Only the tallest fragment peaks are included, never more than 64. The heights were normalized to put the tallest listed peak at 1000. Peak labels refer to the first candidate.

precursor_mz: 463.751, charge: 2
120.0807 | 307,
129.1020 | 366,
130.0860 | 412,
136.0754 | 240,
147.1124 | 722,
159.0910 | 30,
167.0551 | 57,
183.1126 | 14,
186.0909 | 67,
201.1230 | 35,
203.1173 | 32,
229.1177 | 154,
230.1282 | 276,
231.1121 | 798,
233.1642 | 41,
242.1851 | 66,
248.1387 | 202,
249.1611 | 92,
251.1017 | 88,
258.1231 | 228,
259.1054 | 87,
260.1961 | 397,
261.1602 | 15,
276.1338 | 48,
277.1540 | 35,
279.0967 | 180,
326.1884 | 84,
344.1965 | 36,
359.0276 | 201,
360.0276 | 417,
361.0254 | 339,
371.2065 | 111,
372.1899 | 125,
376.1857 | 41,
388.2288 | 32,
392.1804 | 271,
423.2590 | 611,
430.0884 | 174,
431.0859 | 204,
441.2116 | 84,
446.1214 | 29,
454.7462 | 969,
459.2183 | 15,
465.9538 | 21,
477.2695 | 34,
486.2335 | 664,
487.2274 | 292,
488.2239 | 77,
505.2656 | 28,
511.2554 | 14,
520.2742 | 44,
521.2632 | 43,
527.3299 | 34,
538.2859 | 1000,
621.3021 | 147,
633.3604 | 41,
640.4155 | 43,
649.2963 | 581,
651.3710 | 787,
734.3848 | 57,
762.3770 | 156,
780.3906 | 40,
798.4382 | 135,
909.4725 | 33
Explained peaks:
- y1, 147.11
- y2, 260.20
- y3, 423.26
- y4, 538.29
- y5, 651.37
- y5++, 326.19
- y6, 798.44
- b2, 276.13
- b6, 780.39
- y1-H2O, 129.10
- y1-NH3, 130.09
- y2-H2O, 242.19
- y4-H2O, 520.27
- y4-NH3, 521.26
- y5-H2O, 633.36
- b2-H2O, 258.12
- b2-NH3, 259.11
- b3-H2O, 371.21
- b3-NH3, 372.19
- b4-H2O, 486.23
- b5-H2O, 649.30
- b6-H2O, 762.38
- a2, 248.14
- precursor-H2O++, 454.75
- int LD-CO, 201.12
- int LD, 229.12
- int FL-CO, 233.16
- int YL-CO, 249.16
- int DY-CO, 251.10
- int FL, 261.16
- int YL, 277.15
- int DY, 279.10
- int FLD, 376.19
- int LDY, 392.18
- int LDYL, 505.27
- immonium F, 120.08
- immonium Y, 136.08
Assignment: QFLDYLK
Confidence in the match: very strong, 99%
PTMs: none | Calculated mass: 925.4909 Da | Share of listed intensity explained: 73% | From protein: DNA-directed RNA polymerase III subunit RPC1 (POLR3A, O14802) | Protein positions: 124-130 | Protein's organism: Homo sapiens | Precursor neutral mass: 925.487 Da | Order not fixed by the main ion series: none

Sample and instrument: The sample material stems from Homo sapiens. For digestion, trypsin was used. Peptide fragmentation: HCD.